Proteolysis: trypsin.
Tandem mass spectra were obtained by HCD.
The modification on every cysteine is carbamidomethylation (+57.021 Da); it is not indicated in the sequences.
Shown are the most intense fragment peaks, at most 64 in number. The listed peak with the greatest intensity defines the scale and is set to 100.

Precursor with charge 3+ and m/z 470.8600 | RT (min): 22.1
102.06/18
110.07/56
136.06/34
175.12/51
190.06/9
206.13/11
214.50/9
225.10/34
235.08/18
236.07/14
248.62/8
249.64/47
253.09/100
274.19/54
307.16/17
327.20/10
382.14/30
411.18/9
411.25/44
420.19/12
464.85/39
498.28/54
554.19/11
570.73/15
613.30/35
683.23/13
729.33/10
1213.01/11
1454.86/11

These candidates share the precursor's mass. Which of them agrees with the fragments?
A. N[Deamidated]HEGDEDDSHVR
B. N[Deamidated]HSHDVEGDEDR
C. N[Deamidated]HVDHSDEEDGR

Best fit: A
The b and y ions that match come to 12 for A, 2 for B and 2 for C.

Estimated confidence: 0.90
Fragment matches:
ion	m/z
b2	253.09
immonium H	110.07
y4	498.28
y2	274.19
y1	175.12
y4^2	249.64
y3	411.25
parent-H2O^3	464.85
y5	613.30
a2	225.10
b3	382.14
immonium E	102.06
b2-H2O	235.08
y5^2	307.16
y10-H2O^2	570.73
b2-NH3	236.07
b6	683.23
y7-H2O^2	420.19
y3^2	206.13
b5	554.19